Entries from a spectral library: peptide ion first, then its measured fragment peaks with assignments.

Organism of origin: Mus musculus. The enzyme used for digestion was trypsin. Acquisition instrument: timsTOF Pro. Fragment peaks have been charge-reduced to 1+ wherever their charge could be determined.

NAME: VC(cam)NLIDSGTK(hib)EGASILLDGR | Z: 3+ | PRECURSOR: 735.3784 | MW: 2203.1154
Peak, mz, RelativeIntensity, Annotation
1, 347.169, 13, y3
2, 460.252, 44, y4
3, 487.233, 29, b4
4, 570.296, 11, 
5, 573.334, 100, y5
6, 600.318, 46, b5
7, 686.418, 23, y6
8, 704.305, 11, 
9, 715.347, 13, b6
10, 737.056, 9, 
11, 760.362, 8, 
12, 761.335, 18, 
13, 773.452, 76, y7
14, 786.359, 11, 
15, 802.373, 12, b7
16, 817.393, 8, 
17, 844.479, 10, y8
18, 845.494, 7, 
19, 850.937, 7, y16-NH3^2
20, 901.387, 8, 
21, 901.513, 83, y9
22, 942.437, 14, b9-H2O
23, 959.472, 7, 
24, 960.450, 17, b9
25, 977.475, 8, 
26, 1030.554, 59, y10
27, 1156.572, 7, b10-H2O
28, 1157.565, 22, b10-NH3
29, 1244.683, 14, y11
30, 1303.622, 11, b11
31, 1361.640, 8, 
32, 1431.692, 36, b13
33, 1472.811, 17, 
34, 1604.795, 25, y15
35, 1614.790, 16, b15-NH3
36, 1744.870, 11, b16
37, 1831.974, 7, 
38, 2186.119, 15, 
39, 2206.122, 36, 
40, 2207.552, 12, 
Match probability: 0.90